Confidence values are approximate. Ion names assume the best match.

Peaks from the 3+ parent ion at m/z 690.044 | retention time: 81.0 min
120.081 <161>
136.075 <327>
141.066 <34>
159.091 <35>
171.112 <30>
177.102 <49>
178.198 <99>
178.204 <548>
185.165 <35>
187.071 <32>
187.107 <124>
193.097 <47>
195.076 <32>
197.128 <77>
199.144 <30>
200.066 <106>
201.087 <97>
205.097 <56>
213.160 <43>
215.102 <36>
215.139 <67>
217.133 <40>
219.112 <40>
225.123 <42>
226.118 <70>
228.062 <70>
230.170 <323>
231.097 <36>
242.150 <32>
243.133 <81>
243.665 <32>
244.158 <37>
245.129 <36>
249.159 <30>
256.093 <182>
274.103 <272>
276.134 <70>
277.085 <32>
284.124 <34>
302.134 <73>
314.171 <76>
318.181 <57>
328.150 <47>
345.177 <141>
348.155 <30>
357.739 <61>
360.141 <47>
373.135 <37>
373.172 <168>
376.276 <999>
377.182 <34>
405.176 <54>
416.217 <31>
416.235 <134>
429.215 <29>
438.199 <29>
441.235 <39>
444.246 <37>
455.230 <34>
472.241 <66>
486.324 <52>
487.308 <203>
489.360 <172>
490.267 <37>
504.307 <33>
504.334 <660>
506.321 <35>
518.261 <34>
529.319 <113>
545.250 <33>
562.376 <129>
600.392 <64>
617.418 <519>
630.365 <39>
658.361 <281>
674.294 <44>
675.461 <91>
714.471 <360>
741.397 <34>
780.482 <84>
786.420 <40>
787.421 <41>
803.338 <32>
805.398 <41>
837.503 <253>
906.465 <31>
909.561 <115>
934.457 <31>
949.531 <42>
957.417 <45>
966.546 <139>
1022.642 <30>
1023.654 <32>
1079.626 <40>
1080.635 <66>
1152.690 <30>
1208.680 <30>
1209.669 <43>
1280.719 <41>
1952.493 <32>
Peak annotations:
| m/z | ion |
|---|---|
| 376.276 | y1 |
| 504.334 | y2 |
| 617.418 | y3 |
| 136.075 | Y immonium |
| 230.170 | tag ion |
| 274.103 | b3 |
| 837.503 | y5 |
| 487.308 | y2-NH3 |
| 256.093 | b3-H2O |
| 373.172 | b4 |
| 120.081 | F immonium |
| 345.177 | a4 |
| 966.546 | y6 |
| 187.107 | int. DV-CO |
| 201.087 | int. AE |
| 780.482 | y4 |
| 243.133 | int. EL |
| 314.171 | int. DVV |
| 302.134 | int. SDV |
| 276.134 | int. GFA |
| 215.139 | int. EL-CO |
| 472.241 | b5 |
| 600.392 | y3-NH3 |
| 318.181 | int. LGF |
| 205.097 | int. GF |
| 405.176 | int. GFAE |
| 486.324 | y2-H2O |
| 177.102 | int. GF-CO |
| 213.160 | int. VL |
| 225.123 | int. EL-H2O |
| 219.112 | int. FA |
| 1079.626 | y7 |
| 444.246 | a5 |
| 244.158 | y2-NH3++ |
| 215.102 | int. DV |
| 185.165 | int. VL-CO |
| 141.066 | b2-H2O |
| 284.124 | int. SDV-H2O |
| 187.071 | int. EG |
| 242.150 | int. LQ |
| 171.112 | int. LG |
| 199.144 | int. VV |
| 348.155 | int. FAE |
| 1208.680 | y8 |
Interpretation: ASDVVLGFAELEGYLQK(+229.16)
ID confidence: confident, 99%
Also possible: none
PTMs: a TMT 6/10/11-plex tag on K17; Chemical formula: C92[13C]4H151N20[15N]O29; Bonds covered: 11 of 16; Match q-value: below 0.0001; Precursor neutral mass: 2067.110 Da

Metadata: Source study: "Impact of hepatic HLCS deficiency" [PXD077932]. Organism(s): Mus musculus. Proteins were proteolysed with trypsin. Spectra were recorded on Orbitrap Fusion Lumos using HCD fragmentation.